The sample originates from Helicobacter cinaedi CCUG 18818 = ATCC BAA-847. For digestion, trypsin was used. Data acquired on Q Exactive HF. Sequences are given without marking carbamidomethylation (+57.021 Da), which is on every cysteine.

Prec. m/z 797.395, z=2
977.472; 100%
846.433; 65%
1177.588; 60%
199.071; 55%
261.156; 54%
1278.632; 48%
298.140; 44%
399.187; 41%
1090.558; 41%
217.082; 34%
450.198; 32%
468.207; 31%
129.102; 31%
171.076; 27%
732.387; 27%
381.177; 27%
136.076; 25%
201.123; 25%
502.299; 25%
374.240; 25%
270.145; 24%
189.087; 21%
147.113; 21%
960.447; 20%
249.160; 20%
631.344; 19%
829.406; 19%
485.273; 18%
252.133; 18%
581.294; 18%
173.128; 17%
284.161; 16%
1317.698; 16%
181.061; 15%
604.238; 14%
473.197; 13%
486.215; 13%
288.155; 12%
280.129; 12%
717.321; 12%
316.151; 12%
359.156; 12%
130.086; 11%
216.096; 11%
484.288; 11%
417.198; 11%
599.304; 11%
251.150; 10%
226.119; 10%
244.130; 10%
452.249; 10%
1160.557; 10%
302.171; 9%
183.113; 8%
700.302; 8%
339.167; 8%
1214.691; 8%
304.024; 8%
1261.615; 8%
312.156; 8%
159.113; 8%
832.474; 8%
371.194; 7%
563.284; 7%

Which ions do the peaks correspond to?
147.113 y1 +K | 261.156 y2 +N | 374.240 y3 +I | 502.299 y4 +Q | 631.344 y5 +E | 732.387 y6 +T | 846.433 y7 +N | 977.472 y8 +M | 1090.558 y9 +L | 1177.588 y10 +S | 1278.632 y11 +T | 217.082 b2 +ES | 316.151 b3 +V | 417.198 b4 +T | 129.102 y1-H2O | 130.086 y1-NH3 | 244.130 y2-NH3 | 484.288 y4-H2O | 485.273 y4-NH3 | 829.406 y7-NH3 | 960.447 y8-NH3 | 1160.557 y10-NH3 | 1261.615 y11-NH3 | 199.071 b2-H2O | 298.140 b3-H2O | 399.187 b4-H2O | 486.215 b5-H2O | 599.304 b6-H2O | 189.087 a2 | 288.155 a3 | 173.128 int(VT-CO) | 183.113 int(VT-H2O) | 201.123 int(VT) | 216.096 int(NT) | 284.161 int(TSL-H2O) | 302.171 int(TSL) | 359.156 int(TEQ) | 371.194 int(EQI) | 473.197 int(NTEQ)

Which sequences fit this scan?
ESVTSLMNTEQINK
Chance of being right: 0.99